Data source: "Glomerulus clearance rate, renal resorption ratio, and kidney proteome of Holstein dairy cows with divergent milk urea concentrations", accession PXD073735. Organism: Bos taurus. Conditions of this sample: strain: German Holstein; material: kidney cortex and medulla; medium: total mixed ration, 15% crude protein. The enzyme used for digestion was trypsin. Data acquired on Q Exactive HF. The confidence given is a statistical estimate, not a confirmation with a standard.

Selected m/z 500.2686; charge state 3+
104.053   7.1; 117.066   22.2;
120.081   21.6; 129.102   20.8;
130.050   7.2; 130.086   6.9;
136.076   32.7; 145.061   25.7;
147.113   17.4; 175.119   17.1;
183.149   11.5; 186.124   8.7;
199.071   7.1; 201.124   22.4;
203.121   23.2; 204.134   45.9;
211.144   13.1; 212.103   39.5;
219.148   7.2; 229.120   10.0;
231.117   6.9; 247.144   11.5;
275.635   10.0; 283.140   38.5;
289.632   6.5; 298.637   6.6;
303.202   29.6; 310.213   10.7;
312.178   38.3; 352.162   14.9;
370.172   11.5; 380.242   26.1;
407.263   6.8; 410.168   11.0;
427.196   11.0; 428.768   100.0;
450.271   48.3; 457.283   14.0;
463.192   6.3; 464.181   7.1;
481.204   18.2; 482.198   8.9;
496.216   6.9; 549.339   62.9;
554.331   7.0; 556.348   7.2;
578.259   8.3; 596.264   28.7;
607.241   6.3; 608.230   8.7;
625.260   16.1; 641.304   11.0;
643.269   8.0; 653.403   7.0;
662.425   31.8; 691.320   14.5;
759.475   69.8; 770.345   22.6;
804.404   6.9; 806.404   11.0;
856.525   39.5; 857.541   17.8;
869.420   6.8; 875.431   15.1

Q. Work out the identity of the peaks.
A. 117.066: a2, 120.081: imm(F), 129.102: y1-H2O, 130.086: y1-NH3, 145.061: b2, 147.113: y1, 183.149: int PL-CO, 186.124: y2-H2O, 204.134: y2, 211.144: int PL, 212.103: int PN, 219.148: int VF-CO, 247.144: int VF, 283.140: int PNA, 303.202: y3, 310.213: int PLV, 370.172: int SPNA, 380.242: y7^2, 407.263: int PPLV, 410.168: b5-NH3, 427.196: b5, 428.768: y8^2, 450.271: y4, 457.283: int PLVF, 496.216: b6-H2O, 549.339: y5, 554.331: int PPLVF, 556.348: int PLVFV, 596.264: int PNASEP, 625.260: b7-H2O, 643.269: b7, 653.403: int PPLVFV, 662.425: y6, 759.475: y7, 856.525: y8

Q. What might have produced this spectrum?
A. GSPNASEPPLVFVGK (very strong, 99%)

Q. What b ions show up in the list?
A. b2, b5 and b7.

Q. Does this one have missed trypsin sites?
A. None present.